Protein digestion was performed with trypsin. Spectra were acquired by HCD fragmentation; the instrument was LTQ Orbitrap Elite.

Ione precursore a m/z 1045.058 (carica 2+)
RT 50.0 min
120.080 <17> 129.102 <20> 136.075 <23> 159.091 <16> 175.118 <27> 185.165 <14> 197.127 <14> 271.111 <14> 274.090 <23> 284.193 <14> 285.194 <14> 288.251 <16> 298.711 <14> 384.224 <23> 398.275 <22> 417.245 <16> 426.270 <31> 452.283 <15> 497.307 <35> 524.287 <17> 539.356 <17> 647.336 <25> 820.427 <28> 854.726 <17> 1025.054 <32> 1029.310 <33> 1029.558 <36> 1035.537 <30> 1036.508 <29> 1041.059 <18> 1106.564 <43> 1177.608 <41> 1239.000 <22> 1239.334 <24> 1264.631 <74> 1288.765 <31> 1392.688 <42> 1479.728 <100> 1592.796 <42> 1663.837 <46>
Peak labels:
| m/z | ion |
|---|---|
| 1479.73 | y14 |
| 1264.63 | y12 |
| 1663.84 | y16 |
| 1106.56 | y10 |
| 1592.80 | y15 |
| 1392.69 | y13 |
| 1177.61 | y11 |
| 497.31 | b6 |
| 426.27 | b5 |
| 1035.54 | y9 |
| 175.12 | y1 |
| 647.34 | y5 |
| 398.28 | a5 |
| 417.25 | y3 |
Candidate: AAGLLALSQSAASTSITELER
Est. probability: 0.99
Bond coverage: 11 of 20
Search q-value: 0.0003
Measured neutral mass: 2088.101 Da